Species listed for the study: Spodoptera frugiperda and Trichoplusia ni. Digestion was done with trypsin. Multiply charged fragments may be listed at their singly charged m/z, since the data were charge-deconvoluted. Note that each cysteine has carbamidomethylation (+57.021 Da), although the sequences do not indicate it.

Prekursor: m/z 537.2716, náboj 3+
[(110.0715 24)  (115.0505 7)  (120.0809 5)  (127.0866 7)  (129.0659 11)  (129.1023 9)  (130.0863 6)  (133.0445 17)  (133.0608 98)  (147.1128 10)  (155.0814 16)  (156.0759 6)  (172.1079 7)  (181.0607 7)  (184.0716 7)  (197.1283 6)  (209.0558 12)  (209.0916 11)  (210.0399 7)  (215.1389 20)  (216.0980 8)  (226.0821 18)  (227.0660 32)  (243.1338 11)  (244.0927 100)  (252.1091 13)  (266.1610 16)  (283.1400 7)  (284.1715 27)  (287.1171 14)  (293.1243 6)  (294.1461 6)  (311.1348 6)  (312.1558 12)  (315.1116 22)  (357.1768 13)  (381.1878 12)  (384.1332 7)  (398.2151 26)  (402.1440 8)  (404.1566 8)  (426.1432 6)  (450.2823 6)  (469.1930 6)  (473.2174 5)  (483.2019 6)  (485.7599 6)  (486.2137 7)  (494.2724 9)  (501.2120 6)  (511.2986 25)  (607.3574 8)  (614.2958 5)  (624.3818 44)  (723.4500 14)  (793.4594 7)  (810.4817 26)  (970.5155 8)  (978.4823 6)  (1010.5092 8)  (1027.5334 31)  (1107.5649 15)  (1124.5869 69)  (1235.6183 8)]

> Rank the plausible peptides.
DQLEPGCSVLLNHK 99%

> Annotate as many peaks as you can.
244.0927 b2; 1124.5869 y10; 624.3818 y5; 227.0660 b2-NH3; 1027.5334 y9; 284.1715 y2; 810.4817 y7; 398.2151 y3; 511.2986 y4; 110.0715 Imm-H; 315.1116 internal PGC; 215.1389 internal LE-CO; 226.0821 b2-H2O; 133.0445 Imm-C(cam); 155.0814 internal PG; 266.1610 y2-H2O; 1107.5649 y10-NH3; 723.4500 y6; 357.1768 b3; 252.1091 internal NH; 381.1878 y3-NH3; 243.1338 internal LE; 147.1128 y1; 494.2724 y4-NH3; 129.1023 y1-H2O; 607.3574 y5-NH3; 1010.5092 y9-NH3; 1235.6183 y11-H2O; 970.5155 y8; 216.0980 a2; 404.1566 internal GCSV; 402.1440 internal PGCS; 486.2137 b4; 793.4594 y7-NH3; 127.0866 internal PG-CO; 130.0863 y1-NH3; 501.2120 internal PGCSV; 485.7599 y8++; 469.1930 b4-NH3; 614.2958 internal PGCSVL